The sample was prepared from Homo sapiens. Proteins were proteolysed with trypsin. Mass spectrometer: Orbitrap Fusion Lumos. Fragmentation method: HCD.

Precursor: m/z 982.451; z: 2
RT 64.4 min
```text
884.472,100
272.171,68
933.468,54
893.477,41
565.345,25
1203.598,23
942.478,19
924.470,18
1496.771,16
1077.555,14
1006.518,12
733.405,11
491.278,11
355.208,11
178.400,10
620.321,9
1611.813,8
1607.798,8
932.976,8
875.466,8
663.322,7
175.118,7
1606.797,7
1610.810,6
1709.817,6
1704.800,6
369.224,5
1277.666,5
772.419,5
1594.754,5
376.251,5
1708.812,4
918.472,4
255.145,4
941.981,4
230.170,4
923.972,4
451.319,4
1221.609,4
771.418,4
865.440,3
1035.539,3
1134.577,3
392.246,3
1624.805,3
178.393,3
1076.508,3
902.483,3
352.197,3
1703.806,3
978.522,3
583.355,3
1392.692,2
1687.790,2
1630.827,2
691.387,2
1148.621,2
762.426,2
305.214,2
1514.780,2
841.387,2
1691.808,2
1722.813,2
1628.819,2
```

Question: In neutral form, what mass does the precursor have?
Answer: 1962.887 Da [(m/z − 1.00728) × 2].

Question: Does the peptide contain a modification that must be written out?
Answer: Yes, the following: a TMTpro tag on the N-terminus, carbamidomethylation on C5, phosphorylation on S9 and phosphorylation on T12.

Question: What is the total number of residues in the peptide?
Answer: 14 residues.

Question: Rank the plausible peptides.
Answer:
  [+304.2071]-ADEIC[+57.0215]IAGS[+79.9663]PLT[+79.9663]PR [confident, 99%]

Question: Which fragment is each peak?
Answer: 175.118 [y1] | 255.145 [y2-NH3] | 272.171 [y2] | 305.214 [intact tag] | 355.208 [y3-H3PO4] | 376.251 [b1] | 491.278 [b2] | 565.345 [y5-H3PO4] | 620.321 [b3] | 663.322 [y5] | 733.405 [b4] | 933.468 [prec-H3PO4²⁺] | 978.522 [a6] | 1006.518 [b6] | 1077.555 [b7] | 1134.577 [b8] | 1203.598 [b9-H3PO4] | 1594.754 [b12-H3PO4] | 1691.808 [b13-H3PO4]

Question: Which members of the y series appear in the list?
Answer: y1, y2 and y5.

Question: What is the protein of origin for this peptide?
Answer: Retinoblastoma-like protein 2 (RBL2, Q08999), residues 631 to 644.

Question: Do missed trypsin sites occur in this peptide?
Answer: No missed cleavages.